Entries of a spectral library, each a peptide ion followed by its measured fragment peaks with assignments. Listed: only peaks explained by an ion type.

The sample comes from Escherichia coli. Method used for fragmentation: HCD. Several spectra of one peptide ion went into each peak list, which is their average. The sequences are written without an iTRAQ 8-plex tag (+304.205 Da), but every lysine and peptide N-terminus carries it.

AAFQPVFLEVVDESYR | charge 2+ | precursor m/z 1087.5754
{101.07, 12} <immonium Q>
{136.08, 16} <immonium Y>
{158.09, 7} <y1-NH3>
{169.13, 10} <int PV-CO>
{175.12, 32} <y1>
{197.13, 11} <int PV>
{261.16, 6} <int FL>
{305.21, 23} <intact tag>
{321.16, 7} <y2-NH3>
{344.20, 6} <int PVF>
{348.25, 10} <a1>
{376.25, 100} <b1>
{419.29, 13} <a2>
{425.22, 19} <y3>
{447.29, 63} <b2>
{554.26, 50} <y4>
{566.36, 19} <a3>
{586.32, 9} <int PVFLE>
{594.36, 40} <b3>
{669.29, 7} <y5>
{694.42, 11} <a4>
{722.42, 47} <b4>
{768.35, 8} <y6>
{867.42, 12} <y7>
{918.53, 7} <b6>
{1065.60, 6} <b7>
{1109.56, 11} <y9>
{1256.62, 10} <y10>
{1452.75, 58} <y12>
{1453.75, 59} <y12 13C>
{1563.76, 8} <y13-NH3>
{1580.81, 12} <y13>
{1581.79, 11} <y13 13C>
{1727.87, 17} <y14>
{1798.91, 20} <y15>
Certainty: confident, 99%

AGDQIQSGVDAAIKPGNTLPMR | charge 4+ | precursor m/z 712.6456
{101.07, 32} <immonium Q>
{129.10, 10} <int GV-CO>
{157.10, 8} <int GV>
{173.06, 5} <int GD>
{175.12, 17} <y1>
{187.07, 6} <int DA>
{198.09, 7} <int QS-H2O>
{216.10, 7} <int QS>
{242.15, 5} <int QI>
{244.09, 6} <int DQ>
{305.21, 25} <intact tag>
{376.25, 32} <b1>
{386.19, 9} <y3-NH3>
{403.21, 17} <y3>
{433.27, 10} <b2>
{548.30, 47} <b3>
{648.36, 9} <a4>
{659.39, 11} <y9 2+>
{676.36, 100} <b4>
{715.93, 9} <y10 2+>
{751.45, 7} <y11 2+>
{786.97, 12} <y12 2+>
{788.42, 8} <y7>
{844.48, 13} <y13 2+>
{885.47, 78} <y8>
{917.50, 11} <b6>
{922.52, 6} <y15 2+>
{966.04, 12} <y16 2+>
{1061.56, 7} <b8>
{1317.76, 6} <y9>
Certainty: confident, 99%

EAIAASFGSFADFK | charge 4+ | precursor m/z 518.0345
{102.06, 11} <immonium E>
{274.12, 10} <int SFG-H2O>
{292.13, 8} <int SFG>
{305.21, 25} <intact tag>
{334.14, 8} <int FAD>
{434.26, 48} <b1>
{451.32, 94} <y1>
{505.29, 100} <b2>
{598.39, 29} <y2>
{618.38, 53} <b3>
{689.41, 29} <b4>
{713.41, 12} <y3>
{760.46, 10} <b5>
{784.46, 8} <y4>
{847.49, 9} <b6>
Certainty: confident, 99%

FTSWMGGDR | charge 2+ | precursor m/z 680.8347
{104.05, 10} <immonium M>
{158.09, 20} <y1-NH3>
{159.09, 54} <immonium W>
{175.12, 100} <y1>
{305.21, 25} <intact tag>
{387.17, 15} <y4-NH3>
{404.19, 18} <y4>
{424.29, 11} <a1>
{452.28, 26} <b1>
{518.21, 11} <y5-NH3>
{535.23, 15} <y5>
{640.37, 9} <b3>
{721.31, 12} <y6>
{808.34, 17} <y7>
{909.40, 41} <y8>
Certainty: confident, 99%

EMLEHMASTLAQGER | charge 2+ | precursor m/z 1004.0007
{110.07, 32} <immonium H>
{158.09, 7} <y1-NH3>
{175.12, 44} <y1>
{305.21, 17} <intact tag>
{361.19, 11} <y3>
{406.26, 9} <a1>
{434.26, 100} <b1>
{489.24, 7} <y4>
{537.30, 14} <a2>
{560.28, 12} <y5>
{565.30, 47} <b2>
{573.78, 6} <b7 2+>
{650.39, 13} <a3>
{658.82, 6} <b9-H2O 2+>
{673.37, 6} <y6>
{678.38, 31} <b3>
{774.41, 7} <y7>
{779.43, 7} <a4>
{807.43, 41} <b4>
{861.45, 18} <y8>
{916.49, 7} <a5>
{932.49, 32} <y9>
{944.48, 20} <b5>
{995.00, 12} <precursor-H2O 2+>
{1063.53, 32} <y10>
{1075.53, 10} <b6>
{1200.59, 48} <y11>
{1329.63, 31} <y12>
{1442.72, 20} <y13>
{1573.76, 30} <y14>
Certainty: confident, 99%